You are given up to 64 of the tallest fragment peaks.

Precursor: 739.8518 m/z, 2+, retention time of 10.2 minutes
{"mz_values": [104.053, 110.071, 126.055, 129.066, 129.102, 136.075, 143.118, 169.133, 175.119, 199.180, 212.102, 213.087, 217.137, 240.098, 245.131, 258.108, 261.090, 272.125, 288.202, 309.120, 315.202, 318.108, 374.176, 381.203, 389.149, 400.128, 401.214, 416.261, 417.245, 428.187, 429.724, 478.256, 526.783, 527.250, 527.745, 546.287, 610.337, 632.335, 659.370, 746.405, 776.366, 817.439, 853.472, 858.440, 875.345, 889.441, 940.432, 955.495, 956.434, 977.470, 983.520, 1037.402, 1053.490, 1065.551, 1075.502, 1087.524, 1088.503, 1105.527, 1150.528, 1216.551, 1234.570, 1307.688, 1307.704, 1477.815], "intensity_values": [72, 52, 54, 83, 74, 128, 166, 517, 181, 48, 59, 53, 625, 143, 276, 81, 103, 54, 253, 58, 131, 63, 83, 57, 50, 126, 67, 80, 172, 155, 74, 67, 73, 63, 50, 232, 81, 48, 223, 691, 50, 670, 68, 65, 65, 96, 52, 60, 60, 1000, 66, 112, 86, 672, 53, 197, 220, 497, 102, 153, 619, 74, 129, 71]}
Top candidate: LMEQC(cam)ASLEELR (confident)
Molecular formula: C60H103N17O22S2
Bond coverage: 10 of 11
Neutral mass: 1477.689 Da
Assignments:
* 104.053 = immonium M
* 175.119 = y(1)
* 217.137 = a(2)
* 240.098 = internal EQ-H2O
* 245.131 = b(2)
* 258.108 = internal EQ
* 261.090 = internal ME
* 288.202 = y(2)
* 374.176 = b(3)
* 389.149 = internal MEQ
* 417.245 = y(3)
* 546.287 = y(4)
* 659.370 = y(5)
* 746.405 = y(6)
* 817.439 = y(7)
* 977.470 = y(8)
* 1087.524 = y(9)-H2O
* 1088.503 = y(9)-NH3
* 1105.527 = y(9)
* 1216.551 = y(10)-H2O
* 1234.570 = y(10)

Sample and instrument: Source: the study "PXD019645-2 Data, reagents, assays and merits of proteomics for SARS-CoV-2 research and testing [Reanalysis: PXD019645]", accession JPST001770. Proteins were cut into peptides with trypsin. Analysis was carried out on Orbitrap Fusion Lumos.